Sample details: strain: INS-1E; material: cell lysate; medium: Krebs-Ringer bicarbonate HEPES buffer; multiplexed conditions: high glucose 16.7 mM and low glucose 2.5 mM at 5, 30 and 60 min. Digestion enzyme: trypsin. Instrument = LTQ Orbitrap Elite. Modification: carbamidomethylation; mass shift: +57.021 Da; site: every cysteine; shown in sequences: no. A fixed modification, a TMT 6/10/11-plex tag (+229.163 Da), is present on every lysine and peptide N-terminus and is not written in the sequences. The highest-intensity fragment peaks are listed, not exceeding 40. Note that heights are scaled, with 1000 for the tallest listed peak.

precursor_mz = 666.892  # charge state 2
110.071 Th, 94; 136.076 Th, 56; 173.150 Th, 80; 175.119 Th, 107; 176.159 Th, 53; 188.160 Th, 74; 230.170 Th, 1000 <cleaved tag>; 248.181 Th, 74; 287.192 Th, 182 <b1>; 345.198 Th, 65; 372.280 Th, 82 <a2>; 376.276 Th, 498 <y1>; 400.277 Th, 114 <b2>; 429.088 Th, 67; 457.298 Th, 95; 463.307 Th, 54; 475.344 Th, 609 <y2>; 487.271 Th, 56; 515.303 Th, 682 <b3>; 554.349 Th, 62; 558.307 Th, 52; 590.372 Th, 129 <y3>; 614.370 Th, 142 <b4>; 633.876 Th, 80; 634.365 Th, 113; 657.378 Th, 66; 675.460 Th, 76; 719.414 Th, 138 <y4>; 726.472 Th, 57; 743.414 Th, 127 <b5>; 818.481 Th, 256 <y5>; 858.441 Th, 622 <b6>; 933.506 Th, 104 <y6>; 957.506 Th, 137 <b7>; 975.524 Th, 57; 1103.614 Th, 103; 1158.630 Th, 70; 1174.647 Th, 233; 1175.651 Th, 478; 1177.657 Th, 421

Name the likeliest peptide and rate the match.
- GLDVEDVK (very strong, 99%)

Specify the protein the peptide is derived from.
RNA helicase (Ddx17, A6HSS3), residues 402 to 409 (other genes whose proteins hold it: 1).

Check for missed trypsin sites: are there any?
Zero.